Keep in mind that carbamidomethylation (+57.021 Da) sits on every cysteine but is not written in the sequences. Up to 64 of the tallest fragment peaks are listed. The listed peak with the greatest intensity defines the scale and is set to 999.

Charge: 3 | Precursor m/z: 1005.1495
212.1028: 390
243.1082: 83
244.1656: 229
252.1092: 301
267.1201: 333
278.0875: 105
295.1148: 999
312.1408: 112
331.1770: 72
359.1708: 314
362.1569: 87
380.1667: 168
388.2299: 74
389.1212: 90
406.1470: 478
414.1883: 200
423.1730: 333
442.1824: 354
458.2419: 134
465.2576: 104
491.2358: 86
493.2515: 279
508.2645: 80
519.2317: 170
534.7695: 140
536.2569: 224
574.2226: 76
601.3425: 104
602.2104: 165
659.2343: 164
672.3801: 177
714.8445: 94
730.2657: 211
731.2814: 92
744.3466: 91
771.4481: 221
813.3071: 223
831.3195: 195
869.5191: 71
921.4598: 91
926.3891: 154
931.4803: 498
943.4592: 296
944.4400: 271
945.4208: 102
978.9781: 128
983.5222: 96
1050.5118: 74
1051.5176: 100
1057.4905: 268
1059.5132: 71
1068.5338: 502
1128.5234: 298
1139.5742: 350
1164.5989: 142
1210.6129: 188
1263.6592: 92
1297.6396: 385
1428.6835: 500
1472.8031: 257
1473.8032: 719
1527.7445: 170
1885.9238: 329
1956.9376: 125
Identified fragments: y3 +NVR = 388.2299 | y5 +NV = 601.3425 | y6 +A = 672.3801 | y7 +V = 771.4481 | y8 +C = 931.4803 | y9 +H = 1068.5338 | y9++ = 534.7695 | y10 +A = 1139.5742 | y11 +A = 1210.6129 | y12 +S = 1297.6396 | y13 +M = 1428.6835 | y13++ = 714.8445 | y14 +V = 1527.7445 | y17 +PNF = 1885.9238 | y17++ = 943.4592 | y18 +A = 1956.9376 | y18++ = 978.9781 | b3 +(carb)-GGH = 295.1148 | b4 +F = 442.1824 | b5 +C = 602.2104 | b6 +G = 659.2343 | b7 +A = 730.2657 | b8 +T = 831.3195 | b10 +LI = 1057.4905 | b11 +A = 1128.5234 | y9-NH3 = 1051.5176 | b8-H2O = 813.3071 | b9-H2O = 926.3891 | a3 = 267.1201 | a4 = 414.1883 | a5 = 574.2226 | internal-PN = 212.1028 | internal-PNF = 359.1708 | internal-PNFV = 458.2419
Ranked matches:
#1 (carb)-GGHFCGATLIAPNFVMSAAHCVANVNVR (99%)
PTMs: carbamylation on the N-terminus | Bond coverage: 19 of 27 | From protein: Neutrophil elastase (ELANE, P08246) | Residues: 51-78 | Species: Homo sapiens | Neutral mass: 3012.427 Da | Order not fixed by the main ion series: G1-H3, P12-F14, N24-V25, N26-R28

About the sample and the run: The origin of the sample is Homo sapiens. Recorded for this sample: material: lung tissue; clinical group: lung squamous cell carcinoma tumor; method: label-free LC-MS/MS, Q Exactive, basic reversed-phase fractionation; fraction: bRPLC fraction 02. Proteolysis was carried out with trypsin. The experiment used HCD for fragmentation.